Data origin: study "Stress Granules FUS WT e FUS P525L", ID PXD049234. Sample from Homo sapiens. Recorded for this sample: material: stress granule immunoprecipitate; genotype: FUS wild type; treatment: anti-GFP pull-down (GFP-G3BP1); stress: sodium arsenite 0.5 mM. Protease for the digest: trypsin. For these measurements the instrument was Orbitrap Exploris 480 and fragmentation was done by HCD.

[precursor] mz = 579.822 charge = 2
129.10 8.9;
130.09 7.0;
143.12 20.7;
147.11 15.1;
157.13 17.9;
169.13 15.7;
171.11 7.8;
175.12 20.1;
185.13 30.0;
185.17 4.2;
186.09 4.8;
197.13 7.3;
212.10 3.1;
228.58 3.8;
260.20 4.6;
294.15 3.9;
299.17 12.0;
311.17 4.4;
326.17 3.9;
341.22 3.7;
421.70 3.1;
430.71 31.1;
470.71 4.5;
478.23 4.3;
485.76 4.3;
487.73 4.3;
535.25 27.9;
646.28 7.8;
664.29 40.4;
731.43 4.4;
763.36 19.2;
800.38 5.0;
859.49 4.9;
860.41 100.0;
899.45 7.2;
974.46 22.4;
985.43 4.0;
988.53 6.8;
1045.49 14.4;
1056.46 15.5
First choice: GLEQDKEVLK - confident
Modifications: none | Monoisotopic mass: 1157.6292 Da | Intensity explained: 18% | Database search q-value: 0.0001 | Protein match: Pericentrin (PCNT, O95613) | Species: Homo sapiens | Neutral mass: 1157.629 Da | Order taken from the database: G1-L2, D5-E7
Identified fragments: 129.10 -> y1-H2O+, 130.09 -> y1-NH3+, 143.12 -> a2+, 147.11 -> y1+, 171.11 -> b2+, 260.20 -> y2+, 485.76 -> y8-H2O++, 731.43 -> y6+, 800.38 -> b7+, 859.49 -> y7+, 899.45 -> b8+, 988.53 -> y8+